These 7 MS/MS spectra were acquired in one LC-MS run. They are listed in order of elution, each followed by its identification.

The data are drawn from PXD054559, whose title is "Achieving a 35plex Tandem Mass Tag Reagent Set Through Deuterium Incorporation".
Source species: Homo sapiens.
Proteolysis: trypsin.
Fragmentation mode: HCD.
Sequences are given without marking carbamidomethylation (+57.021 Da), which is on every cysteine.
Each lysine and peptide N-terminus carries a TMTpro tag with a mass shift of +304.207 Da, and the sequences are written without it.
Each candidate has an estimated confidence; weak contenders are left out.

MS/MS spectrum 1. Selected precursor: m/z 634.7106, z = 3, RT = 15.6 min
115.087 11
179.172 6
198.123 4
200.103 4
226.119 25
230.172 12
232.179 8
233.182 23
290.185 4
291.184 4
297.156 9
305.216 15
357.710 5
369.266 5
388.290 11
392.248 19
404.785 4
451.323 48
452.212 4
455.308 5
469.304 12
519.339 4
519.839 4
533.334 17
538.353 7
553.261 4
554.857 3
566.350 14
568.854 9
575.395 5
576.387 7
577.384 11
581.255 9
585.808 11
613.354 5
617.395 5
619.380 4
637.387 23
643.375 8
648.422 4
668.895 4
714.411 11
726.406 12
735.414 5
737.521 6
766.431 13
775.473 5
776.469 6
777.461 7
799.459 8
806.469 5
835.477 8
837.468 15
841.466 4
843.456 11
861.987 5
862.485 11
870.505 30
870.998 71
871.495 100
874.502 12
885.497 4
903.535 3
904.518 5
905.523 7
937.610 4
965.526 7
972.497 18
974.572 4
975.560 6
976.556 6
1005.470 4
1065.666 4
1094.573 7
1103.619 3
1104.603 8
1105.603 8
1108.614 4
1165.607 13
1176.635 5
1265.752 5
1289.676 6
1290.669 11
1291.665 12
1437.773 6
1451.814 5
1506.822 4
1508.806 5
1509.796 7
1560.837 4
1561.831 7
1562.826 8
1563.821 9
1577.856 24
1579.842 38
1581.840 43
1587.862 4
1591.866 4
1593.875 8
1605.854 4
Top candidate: KAEGSPSEGK
Confidence: 0.90
Other possibilities: none
Modifications: only the fixed ones
Elemental formula: C64[13C]21H143N15[15N]6O26
Bonds covered: 5 of 9
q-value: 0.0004
Order not shown by the fragments: G4-S7, E8-G9
Annotated peaks: 451.323 -> y1+ | 637.387 -> y3+ | 305.216 -> intact tag | 1165.607 -> y9+ | 469.304 -> b3++ | 726.406 -> b9++ | 965.526 -> y7+ | 1094.573 -> y8+ | 737.521 -> b1+ | 1265.752 -> b7+ | 369.266 -> b1++ | 1451.814 -> b9+ | 619.380 -> y3-H2O+ | 937.610 -> b3+ | 404.785 -> b2++

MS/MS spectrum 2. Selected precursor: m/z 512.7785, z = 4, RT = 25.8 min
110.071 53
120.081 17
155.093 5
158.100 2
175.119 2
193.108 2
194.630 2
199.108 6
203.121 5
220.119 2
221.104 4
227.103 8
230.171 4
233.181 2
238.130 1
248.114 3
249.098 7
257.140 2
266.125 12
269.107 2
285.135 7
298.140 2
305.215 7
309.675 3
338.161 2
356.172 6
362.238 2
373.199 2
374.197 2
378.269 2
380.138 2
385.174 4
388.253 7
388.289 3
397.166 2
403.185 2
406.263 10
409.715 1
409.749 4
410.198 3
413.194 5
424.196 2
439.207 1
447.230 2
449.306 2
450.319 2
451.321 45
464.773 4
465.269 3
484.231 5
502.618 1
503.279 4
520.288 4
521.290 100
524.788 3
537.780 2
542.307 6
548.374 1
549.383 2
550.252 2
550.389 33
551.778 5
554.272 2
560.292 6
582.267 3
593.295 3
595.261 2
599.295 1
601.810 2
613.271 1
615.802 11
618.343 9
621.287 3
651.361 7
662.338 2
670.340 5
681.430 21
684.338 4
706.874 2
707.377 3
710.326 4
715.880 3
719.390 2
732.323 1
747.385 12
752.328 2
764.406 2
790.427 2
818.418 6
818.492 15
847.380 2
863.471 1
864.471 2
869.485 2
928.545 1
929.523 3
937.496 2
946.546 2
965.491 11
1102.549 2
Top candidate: TDPEAFHQHMVK
Confidence: 0.99
Other possibilities: none
Modifications: only the fixed ones
Elemental formula: C79[13C]14H144N20[15N]4O25S
Bonds covered: 11 of 11
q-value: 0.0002
Order not shown by the fragments: none
Annotated peaks: 521.290 -> b2+ | 110.071 -> H immonium | 451.321 -> y1+ | 550.389 -> y2+ | 681.430 -> y3+ | 120.081 -> F immonium | 818.492 -> y4+ | 747.385 -> b4+ | 266.125 -> HQ internal | 615.802 -> b8++ | 965.491 -> b6+ | 406.263 -> b1+ | 618.343 -> b3+ | 227.103 -> PE internal | 305.215 -> intact tag | 285.135 -> FH internal | 651.361 -> y8++ | 199.108 -> PE-CO internal | 356.172 -> AFH internal | 818.418 -> b5+ | 542.307 -> y6++ | 484.231 -> AFHQ internal | 413.194 -> FHQ internal | 551.778 -> b7++ | 684.338 -> b9++ | 710.326 -> PEAFHQ internal | 409.749 -> y4++ | 503.279 -> b2-H2O+ | 715.880 -> y9++ | 929.523 -> y5-NH3+ | 582.267 -> PEAFH internal | 465.269 -> y5-NH3++ | 707.377 -> y9-H2O++ isotope | 298.140 -> PEA internal | 764.406 -> y10++ | 269.107 -> HM internal | 719.390 -> a4+ | 706.874 -> y9-H2O++ | 946.546 -> y5+ | 937.496 -> a6+ | 378.269 -> a1+ | 403.185 -> HQH internal | 1102.549 -> b7+ | 790.427 -> a5+ | 397.166 -> QHM internal | 257.140 -> FH-CO internal | 550.252 -> FHQH internal | 238.130 -> HQ-CO internal

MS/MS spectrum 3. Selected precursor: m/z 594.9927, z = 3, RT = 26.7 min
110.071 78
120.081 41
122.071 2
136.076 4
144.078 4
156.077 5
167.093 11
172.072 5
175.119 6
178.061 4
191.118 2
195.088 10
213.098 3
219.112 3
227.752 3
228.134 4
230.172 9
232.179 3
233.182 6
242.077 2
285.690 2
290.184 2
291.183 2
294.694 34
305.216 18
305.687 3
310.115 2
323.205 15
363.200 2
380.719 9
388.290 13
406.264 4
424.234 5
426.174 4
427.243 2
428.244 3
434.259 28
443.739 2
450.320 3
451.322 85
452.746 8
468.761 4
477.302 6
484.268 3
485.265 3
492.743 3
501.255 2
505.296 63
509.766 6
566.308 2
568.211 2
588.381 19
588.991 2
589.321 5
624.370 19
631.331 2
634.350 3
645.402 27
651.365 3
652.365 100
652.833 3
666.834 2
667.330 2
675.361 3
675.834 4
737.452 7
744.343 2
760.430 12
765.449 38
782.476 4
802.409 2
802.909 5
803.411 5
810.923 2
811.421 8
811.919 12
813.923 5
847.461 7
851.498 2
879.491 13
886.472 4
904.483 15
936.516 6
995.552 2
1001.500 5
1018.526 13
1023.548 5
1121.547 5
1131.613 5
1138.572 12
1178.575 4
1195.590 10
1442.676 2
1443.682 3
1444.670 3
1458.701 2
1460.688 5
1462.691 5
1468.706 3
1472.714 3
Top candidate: EAFLNGSDGHK
Confidence: 0.99
Other possibilities: none
Modifications: only the fixed ones
Elemental formula: C66[13C]14H125N17[15N]4O24
Bonds covered: 10 of 10
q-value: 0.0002
Order not shown by the fragments: none
Annotated peaks: 652.365 -> b3+ | 451.322 -> y1+ | 110.071 -> H immonium | 505.296 -> b2+ | 120.081 -> F immonium | 765.449 -> b4+ | 294.694 -> y2++ | 434.259 -> b1+ | 645.402 -> y3+ | 624.370 -> a3+ | 588.381 -> y2+ | 305.216 -> intact tag | 323.205 -> y3++ | 904.483 -> y6+ | 879.491 -> b5+ | 1018.526 -> y7+ | 760.430 -> y4+ | 1138.572 -> b8+ | 167.093 -> GH-CO internal | 195.088 -> GH internal | 1195.590 -> b9+ | 380.719 -> y4++ | 452.746 -> y6++ | 737.452 -> a4+ | 847.461 -> y5+ | 477.302 -> a2+ | 509.766 -> y7++ | 936.516 -> b6+ | 424.234 -> y5++ | 589.321 -> prec-NH3+++ | 172.072 -> NG internal | 1023.548 -> b7+ | 1001.500 -> y7-NH3+ | 1121.547 -> b8-NH3+ | 1131.613 -> y8+ | 406.264 -> a1+ | 144.078 -> NG-CO internal | 228.134 -> LN internal | 886.472 -> y6-H2O+ | 1178.575 -> b9-NH3+ | 675.361 -> y10++ | 634.350 -> b3-H2O+ | 219.112 -> AF internal | 566.308 -> y8++ | 443.739 -> y6-H2O++ | 191.118 -> AF-CO internal | 851.498 -> a5+ | 501.255 -> y7-NH3++ | 588.991 -> prec-H2O+++ | 667.330 -> b10++ isotope | 995.552 -> a7+ | 310.115 -> DGH internal | 666.834 -> b10++ | 631.331 -> y9-NH3++

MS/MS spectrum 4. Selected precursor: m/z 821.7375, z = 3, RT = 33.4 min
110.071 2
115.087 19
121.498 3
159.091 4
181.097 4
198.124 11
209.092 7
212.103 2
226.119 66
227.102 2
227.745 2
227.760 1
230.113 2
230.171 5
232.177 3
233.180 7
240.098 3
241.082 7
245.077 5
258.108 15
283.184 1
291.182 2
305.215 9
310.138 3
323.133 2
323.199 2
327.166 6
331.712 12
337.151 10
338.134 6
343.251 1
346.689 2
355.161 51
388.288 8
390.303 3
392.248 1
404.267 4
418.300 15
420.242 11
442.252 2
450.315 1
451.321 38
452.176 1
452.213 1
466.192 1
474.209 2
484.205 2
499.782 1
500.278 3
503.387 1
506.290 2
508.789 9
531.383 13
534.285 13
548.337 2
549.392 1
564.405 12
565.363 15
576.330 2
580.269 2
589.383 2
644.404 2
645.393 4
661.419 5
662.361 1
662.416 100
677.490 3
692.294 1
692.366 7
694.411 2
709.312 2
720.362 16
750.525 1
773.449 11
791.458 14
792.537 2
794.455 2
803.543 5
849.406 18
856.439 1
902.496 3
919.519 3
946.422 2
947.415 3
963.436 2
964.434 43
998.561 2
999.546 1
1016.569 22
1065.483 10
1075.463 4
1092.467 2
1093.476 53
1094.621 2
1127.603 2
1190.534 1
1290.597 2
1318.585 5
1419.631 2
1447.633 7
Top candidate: DNWEDEPQEPQEPNK
Confidence: 0.99
Other possibilities: none
Modifications: only the fixed ones
Elemental formula: C94[13C]14H161N23[15N]4O38
Bonds covered: 14 of 14
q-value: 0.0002
Order not shown by the fragments: none
Annotated peaks: 662.416 -> y3+ | 226.119 -> PQ internal | 1093.476 -> b6+ | 355.161 -> EPQ internal | 964.434 -> b5+ | 451.321 -> y1+ | 1016.569 -> y6+ | 849.406 -> b4+ | 720.362 -> b3+ | 565.363 -> y2+ | 258.108 -> QE internal | 791.458 -> y4+ | 534.285 -> b2+ | 331.712 -> y3++ | 773.449 -> y4-H2O+ | 198.124 -> PQ-CO internal | 420.242 -> b1+ | 337.151 -> EPQ-H2O internal | 1065.483 -> a6+ | 508.789 -> y6++ | 305.215 -> intact tag | 692.366 -> a3+ | 1447.633 -> b9+ | 209.092 -> EP-H2O internal | 1318.585 -> b8+ | 245.077 -> ED internal | 159.091 -> W immonium | 1075.463 -> b6-H2O+ | 645.393 -> y3-NH3+ | 902.496 -> y5-NH3+ | 240.098 -> QE-H2O internal | 919.519 -> y5+ | 947.415 -> b5-NH3+ | 500.278 -> y6-NH3++ | 323.199 -> y3-NH3++ | 709.312 -> PQEPQE internal | 484.205 -> EPQE internal | 1290.597 -> a8+ | 548.337 -> y2-NH3+ | 1419.631 -> a9+ | 230.113 -> QE-CO internal | 212.103 -> PN internal | 644.404 -> y3-H2O+ | 506.290 -> a2+ | 998.561 -> y6-H2O+ | 946.422 -> b5-H2O+ | 580.269 -> PQEPQ internal | 1127.603 -> y7-H2O+ | 227.102 -> EP internal | 392.248 -> a1+ | 452.213 -> PQEP internal | 283.184 -> y2++ | 499.782 -> y6-H2O++ | 1190.534 -> b7+ | 999.546 -> y6-NH3+

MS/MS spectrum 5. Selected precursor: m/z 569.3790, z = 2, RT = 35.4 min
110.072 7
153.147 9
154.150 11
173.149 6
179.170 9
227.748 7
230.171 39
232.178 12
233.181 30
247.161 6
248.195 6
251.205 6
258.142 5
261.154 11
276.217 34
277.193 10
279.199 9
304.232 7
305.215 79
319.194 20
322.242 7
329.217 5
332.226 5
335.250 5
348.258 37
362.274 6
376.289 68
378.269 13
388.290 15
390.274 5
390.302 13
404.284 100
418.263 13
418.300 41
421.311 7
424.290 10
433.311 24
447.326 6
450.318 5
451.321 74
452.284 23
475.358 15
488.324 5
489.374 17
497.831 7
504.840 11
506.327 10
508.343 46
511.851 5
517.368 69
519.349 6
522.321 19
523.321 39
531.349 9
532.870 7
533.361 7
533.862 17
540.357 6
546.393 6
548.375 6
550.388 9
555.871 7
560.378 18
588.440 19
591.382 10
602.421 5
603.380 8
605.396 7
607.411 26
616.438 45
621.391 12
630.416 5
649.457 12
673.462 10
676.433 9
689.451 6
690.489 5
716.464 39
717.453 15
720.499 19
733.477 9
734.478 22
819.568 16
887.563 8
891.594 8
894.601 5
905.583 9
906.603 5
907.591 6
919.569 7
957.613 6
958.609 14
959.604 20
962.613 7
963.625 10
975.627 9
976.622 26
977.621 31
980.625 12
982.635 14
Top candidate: VLVLHPR
Confidence: 0.85
Other possibilities: none
Modifications: only the fixed ones
Elemental formula: C47[13C]7H93N13[15N]2O11
Bonds covered: 4 of 6
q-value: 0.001
Order not shown by the fragments: L4-P6
Annotated peaks: 404.284 -> b1+ | 305.215 -> intact tag | 517.368 -> b2+ | 376.289 -> a1+ | 616.438 -> b3+ | 734.478 -> y6+ | 588.440 -> a3+ | 522.321 -> y4+ | 560.378 -> prec-H2O++ | 489.374 -> a2+ | 717.453 -> y6-NH3+ | 621.391 -> y5+ | 963.625 -> b6+ | 110.072 -> H immonium

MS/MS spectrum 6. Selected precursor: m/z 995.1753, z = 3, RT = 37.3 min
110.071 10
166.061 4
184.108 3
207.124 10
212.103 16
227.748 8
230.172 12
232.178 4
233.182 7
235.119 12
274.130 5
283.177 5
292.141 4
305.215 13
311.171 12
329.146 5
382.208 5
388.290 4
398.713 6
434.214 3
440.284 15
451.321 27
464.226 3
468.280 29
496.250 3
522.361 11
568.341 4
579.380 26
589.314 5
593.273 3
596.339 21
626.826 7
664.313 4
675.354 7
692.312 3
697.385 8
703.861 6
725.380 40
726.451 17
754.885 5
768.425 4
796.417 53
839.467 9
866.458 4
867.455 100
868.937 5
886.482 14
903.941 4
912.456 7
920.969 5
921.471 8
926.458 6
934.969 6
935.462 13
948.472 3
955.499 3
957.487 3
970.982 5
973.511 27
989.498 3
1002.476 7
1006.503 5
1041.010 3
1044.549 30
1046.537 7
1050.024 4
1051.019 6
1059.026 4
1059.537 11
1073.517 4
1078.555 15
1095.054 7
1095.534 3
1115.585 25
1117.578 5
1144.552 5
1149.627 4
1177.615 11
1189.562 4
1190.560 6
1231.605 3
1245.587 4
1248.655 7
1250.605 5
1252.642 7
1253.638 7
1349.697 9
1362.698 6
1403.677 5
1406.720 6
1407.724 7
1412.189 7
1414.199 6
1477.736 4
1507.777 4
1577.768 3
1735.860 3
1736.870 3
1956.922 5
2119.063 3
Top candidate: YQEAAPNVANNTGPHAASCFGAK
Confidence: 0.99
Other possibilities: none
Modifications: only the fixed ones
Elemental formula: C117[13C]14H201N33[15N]4O40S
Bonds covered: 21 of 22
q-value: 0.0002
Order not shown by the fragments: P6-N7
Annotated peaks: 867.455 -> b5+ | 796.417 -> b4+ | 725.380 -> b3+ | 1044.549 -> y7+ | 468.280 -> b1+ | 451.321 -> y1+ | 973.511 -> y6+ | 579.380 -> y3+ | 1115.585 -> y8+ | 596.339 -> b2+ | 726.451 -> y4+ | 212.103 -> PN internal | 1078.555 -> b7+ | 440.284 -> a1+ | 886.482 -> y5+ | 305.215 -> intact tag | 311.171 -> PNV internal | 235.119 -> PH internal | 522.361 -> y2+ | 1177.615 -> b8+ | 110.071 -> H immonium | 207.124 -> PH-CO internal | 1349.697 -> y10+ | 697.385 -> a3+ | 1407.724 -> y11+ isotope | 1248.655 -> b9+ | 1253.638 -> y9+ isotope | 675.354 -> y10++ | 626.826 -> y9++ | 1252.642 -> y9+ | 1406.720 -> y11+ | 926.458 -> b15-NH3++ | 703.861 -> y11++ | 934.969 -> b15++ | 1362.698 -> b10+ | 382.208 -> APNV internal | 329.146 -> QEA internal | 768.425 -> a4+ | 568.341 -> a2+ | 292.141 -> GPH internal | 1507.777 -> y12+ | 1059.026 -> y18++ | 903.941 -> y15++ | 1050.024 -> y18-H2O++ | 1149.627 -> a8+ | 496.250 -> PNVAN internal | 1736.870 -> y14+ isotope | 955.499 -> y6-H2O+ | 989.498 -> prec-NH3+++ | 184.108 -> PN-CO internal | 464.226 -> PHAAS internal | 1735.860 -> y14+ | 1041.010 -> b18-NH3++

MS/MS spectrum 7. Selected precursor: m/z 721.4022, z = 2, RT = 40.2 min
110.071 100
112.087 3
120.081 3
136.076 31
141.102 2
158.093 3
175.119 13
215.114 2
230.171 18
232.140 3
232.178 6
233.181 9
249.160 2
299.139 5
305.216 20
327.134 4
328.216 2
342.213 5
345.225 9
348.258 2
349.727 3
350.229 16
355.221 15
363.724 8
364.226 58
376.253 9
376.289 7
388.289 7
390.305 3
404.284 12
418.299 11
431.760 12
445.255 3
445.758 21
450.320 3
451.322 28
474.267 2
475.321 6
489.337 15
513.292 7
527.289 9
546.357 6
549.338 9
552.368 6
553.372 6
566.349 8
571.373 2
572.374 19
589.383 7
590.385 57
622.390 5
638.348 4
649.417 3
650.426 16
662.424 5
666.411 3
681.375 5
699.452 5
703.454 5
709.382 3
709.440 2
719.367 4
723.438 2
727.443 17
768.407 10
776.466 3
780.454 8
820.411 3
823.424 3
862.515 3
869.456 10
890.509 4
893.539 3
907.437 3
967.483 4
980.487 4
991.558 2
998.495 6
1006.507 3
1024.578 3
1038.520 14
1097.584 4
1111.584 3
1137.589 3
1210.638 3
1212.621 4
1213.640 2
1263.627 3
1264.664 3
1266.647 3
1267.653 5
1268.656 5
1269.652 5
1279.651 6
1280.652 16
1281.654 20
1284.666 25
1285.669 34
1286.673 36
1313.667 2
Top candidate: VAFTGSTEIGR
Confidence: 0.90
Other possibilities: none
Modifications: only the fixed ones
Elemental formula: C57[13C]7H105N15[15N]2O20
Bonds covered: 9 of 10
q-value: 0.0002
Order not shown by the fragments: S6-T7
Annotated peaks: 305.216 -> intact tag | 1038.520 -> y10+ | 175.119 -> y1+ | 404.284 -> b1+ | 345.225 -> y3+ | 780.454 -> b5+ | 376.289 -> a1+ | 475.321 -> b2+ | 622.390 -> b3+ | 1097.584 -> b8+ | 967.483 -> y9+ | 719.367 -> y7+ | 820.411 -> y8+ | 158.093 -> y1-NH3+ | 112.087 -> R-NH3 immonium | 120.081 -> F immonium | 232.140 -> y2+ | 723.438 -> b4+ | 215.114 -> y2-NH3+ | 474.267 -> y4+
Probable co-eluting peptide: AITHYYIETSDDK, 3+, precursor 722.05. Ions: 451.322 -> y1+ | 489.337 -> b2+ | 566.349 -> y2+ | 590.385 -> b3+ | 681.375 -> y3+ | 727.443 -> b4+ | 768.407 -> y4+ | 869.456 -> y5+ | 890.509 -> b5+ | 998.495 -> y6+ | 1111.584 -> y7+